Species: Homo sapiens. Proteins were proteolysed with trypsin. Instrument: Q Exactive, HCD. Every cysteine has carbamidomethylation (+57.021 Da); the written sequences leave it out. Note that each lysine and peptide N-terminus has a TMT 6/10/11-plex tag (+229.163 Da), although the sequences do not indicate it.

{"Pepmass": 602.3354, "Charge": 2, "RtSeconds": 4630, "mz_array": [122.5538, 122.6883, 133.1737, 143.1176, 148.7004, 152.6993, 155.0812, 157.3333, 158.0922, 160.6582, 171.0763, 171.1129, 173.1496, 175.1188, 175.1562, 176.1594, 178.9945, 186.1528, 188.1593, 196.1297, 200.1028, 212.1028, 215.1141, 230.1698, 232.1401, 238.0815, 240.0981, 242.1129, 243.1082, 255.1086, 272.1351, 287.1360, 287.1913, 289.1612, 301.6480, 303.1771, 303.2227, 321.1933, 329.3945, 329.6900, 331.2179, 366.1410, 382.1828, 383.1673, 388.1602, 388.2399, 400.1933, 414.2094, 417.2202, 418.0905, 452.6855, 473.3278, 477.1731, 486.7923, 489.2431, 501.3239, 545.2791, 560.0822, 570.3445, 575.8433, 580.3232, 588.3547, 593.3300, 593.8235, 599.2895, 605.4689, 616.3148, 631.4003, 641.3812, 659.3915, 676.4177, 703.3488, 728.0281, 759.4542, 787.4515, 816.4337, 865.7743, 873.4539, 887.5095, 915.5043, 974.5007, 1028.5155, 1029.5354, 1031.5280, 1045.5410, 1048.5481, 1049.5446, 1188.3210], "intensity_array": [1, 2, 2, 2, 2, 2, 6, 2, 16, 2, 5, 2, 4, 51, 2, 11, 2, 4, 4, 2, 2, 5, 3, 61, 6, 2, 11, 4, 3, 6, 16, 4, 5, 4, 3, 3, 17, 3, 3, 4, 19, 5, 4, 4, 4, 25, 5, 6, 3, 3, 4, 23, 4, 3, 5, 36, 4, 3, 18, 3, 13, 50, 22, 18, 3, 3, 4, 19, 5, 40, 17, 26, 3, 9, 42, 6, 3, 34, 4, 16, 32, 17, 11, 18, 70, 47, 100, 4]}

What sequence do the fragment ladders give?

Precursor: m/z 602.3354; charge: 2+; neutral mass: 1202.656 Da.

Beginning at water plus a proton (19.018), read the y ions from the C-terminus:
y1 175.1188: +156.1010 = R
y2 289.1612: +114.0424 = N
y3 417.2202: +128.0590 = Q
y4 545.2791: +128.0589 = Q
y5 616.3148: +71.0357 = A
y6 703.3488: +87.0340 = S
y7 816.4337: +113.0849 = L/I
y8 873.4539: +57.0202 = G
Between the last y ion and the whole peptide (MH+): 330.21 = T with the terminal +229.16

b series, N-terminal end first, starting from the mass of a proton (1.007):
b1 331.2179: +330.2106 = T with the terminal +229.16
b2 388.2399: +57.0220 = G
b3 501.3239: +113.0840 = L/I
b4 588.3547: +87.0308 = S
b5 659.3915: +71.0368 = A
b6 787.4515: +128.0600 = Q
b7 915.5043: +128.0528 = Q
Step from the final b ion to the whole peptide (MH+ - H2O): 270.15 = possibly N + R (order not shown)

Result: TGISAQQNR, 1202.657 Da (calculated). The mass differences alone cannot distinguish L from I.

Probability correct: 0.99
Matched peaks:
ion	m/z
cleaved tag	230.17
y1	175.12
b4	588.35
b6	787.45
b5	659.39
b3	501.32
y8	873.45
y6	703.35
b2	388.24
a3	473.33
prec-H2O 2+	593.33
a5	631.40
b1	331.22
prec-NH3 2+	593.82
b4-H2O	570.34
a1	303.22
b7	915.50
y1-NH3	158.09
y2-NH3	272.14
a6	759.45
y7	816.43
y3-NH3	400.19
b5-H2O	641.38
y5	616.31
a7	887.51
y2	289.16
internal SAQ	287.14
y4	545.28
internal QN	243.11
y5-NH3	599.29
internal QN-CO	215.11
y3	417.22
internal GI	171.11
internal AQ	200.10
internal GI-CO	143.12